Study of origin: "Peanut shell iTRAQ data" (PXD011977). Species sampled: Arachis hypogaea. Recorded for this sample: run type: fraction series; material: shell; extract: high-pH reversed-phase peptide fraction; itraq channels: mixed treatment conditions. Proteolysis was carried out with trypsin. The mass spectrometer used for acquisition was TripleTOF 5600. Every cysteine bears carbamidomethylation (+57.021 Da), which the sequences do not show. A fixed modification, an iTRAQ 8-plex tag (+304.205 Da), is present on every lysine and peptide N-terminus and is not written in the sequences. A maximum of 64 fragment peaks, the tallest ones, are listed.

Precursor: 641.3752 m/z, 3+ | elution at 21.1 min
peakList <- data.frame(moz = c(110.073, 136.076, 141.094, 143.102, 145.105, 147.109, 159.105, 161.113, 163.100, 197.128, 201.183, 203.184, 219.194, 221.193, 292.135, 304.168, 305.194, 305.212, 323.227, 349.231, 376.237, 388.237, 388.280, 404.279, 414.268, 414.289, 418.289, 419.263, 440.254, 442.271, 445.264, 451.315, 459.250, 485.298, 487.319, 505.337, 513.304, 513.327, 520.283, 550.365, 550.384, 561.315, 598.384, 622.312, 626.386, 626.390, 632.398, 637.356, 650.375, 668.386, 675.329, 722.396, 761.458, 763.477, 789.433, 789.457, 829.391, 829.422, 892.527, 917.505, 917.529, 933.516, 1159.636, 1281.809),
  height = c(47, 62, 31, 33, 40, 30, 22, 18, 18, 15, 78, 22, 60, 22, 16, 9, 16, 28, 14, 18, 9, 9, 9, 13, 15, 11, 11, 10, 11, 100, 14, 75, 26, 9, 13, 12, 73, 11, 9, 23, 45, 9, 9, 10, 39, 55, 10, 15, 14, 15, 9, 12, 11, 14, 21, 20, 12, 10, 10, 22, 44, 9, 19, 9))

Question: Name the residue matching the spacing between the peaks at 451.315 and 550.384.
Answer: Spacing 99.069 -> valine (V), residue mass 99.068.

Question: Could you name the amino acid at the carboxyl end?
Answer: Lysine [K].

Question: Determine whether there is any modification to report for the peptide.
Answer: Modifications to report: none.

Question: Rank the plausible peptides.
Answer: HALYQLENVVK
P(correct): 99%

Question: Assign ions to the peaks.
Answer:
110.073	immonium H
136.076	immonium Y
305.212	whole tag
442.271	b1
451.315	y1
513.304	b2
550.384	y2
626.390	b3
637.356	b8²⁺
761.458	a4
789.457	b4
892.527	y5
917.505	b5
1159.636	b7

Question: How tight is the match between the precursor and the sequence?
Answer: The m/z calculates to 641.3822, so the error is -10.9 ppm.